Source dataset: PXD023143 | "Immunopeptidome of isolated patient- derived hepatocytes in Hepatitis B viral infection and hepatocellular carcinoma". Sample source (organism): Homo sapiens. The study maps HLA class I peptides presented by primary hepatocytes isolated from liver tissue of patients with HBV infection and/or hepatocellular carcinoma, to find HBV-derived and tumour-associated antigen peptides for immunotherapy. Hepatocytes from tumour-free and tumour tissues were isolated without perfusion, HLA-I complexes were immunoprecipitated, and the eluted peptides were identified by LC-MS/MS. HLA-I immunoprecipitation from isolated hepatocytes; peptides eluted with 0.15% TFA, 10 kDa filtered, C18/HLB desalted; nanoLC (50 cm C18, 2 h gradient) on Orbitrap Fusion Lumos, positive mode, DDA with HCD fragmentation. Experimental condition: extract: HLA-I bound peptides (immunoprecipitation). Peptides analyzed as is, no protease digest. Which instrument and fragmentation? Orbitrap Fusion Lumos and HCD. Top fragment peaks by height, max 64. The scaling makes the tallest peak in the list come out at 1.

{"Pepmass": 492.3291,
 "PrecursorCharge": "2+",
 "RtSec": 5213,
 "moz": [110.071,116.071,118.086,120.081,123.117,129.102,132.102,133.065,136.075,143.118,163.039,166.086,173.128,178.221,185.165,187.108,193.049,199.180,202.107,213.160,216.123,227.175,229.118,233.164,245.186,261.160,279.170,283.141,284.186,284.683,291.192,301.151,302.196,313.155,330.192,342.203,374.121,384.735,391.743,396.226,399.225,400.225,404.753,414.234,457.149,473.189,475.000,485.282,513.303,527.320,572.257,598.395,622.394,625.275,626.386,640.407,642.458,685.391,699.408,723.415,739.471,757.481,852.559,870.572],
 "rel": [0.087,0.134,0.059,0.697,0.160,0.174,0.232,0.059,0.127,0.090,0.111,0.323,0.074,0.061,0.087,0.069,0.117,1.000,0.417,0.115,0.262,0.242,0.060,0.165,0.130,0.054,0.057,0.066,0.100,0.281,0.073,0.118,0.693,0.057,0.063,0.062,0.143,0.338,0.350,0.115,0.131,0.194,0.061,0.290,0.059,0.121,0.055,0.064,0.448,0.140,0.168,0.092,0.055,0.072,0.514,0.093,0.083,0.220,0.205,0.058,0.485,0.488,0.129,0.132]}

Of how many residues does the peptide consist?
9 residues in total.

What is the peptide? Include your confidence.
LLDGKLVLL
Confidence in the match: high

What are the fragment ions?
m/z 132.102: y(1)
m/z 245.186: y(2)
m/z 642.458: y(6)
m/z 757.481: y(7)
m/z 870.572: y(8)
m/z 227.175: b(2)
m/z 342.203: b(3)
m/z 399.225: b(4)
m/z 527.320: b(5)
m/z 640.407: b(6)
m/z 739.471: b(7)
m/z 852.559: b(8)
m/z 622.394: b(6)-H2O
m/z 199.180: a(2)
m/z 301.151: internal DGK
m/z 414.234: internal LDGK

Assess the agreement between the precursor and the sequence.
The calculated m/z comes out at 492.3286, for an error of +1.0 ppm.

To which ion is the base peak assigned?
m/z 199.180 is assigned as a(2), that is, the first 2 residues (LL), charge 1+, minus CO.

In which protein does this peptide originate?
RAS protein activator like-3 (RASAL3, Q86YV0), residues 142 to 150.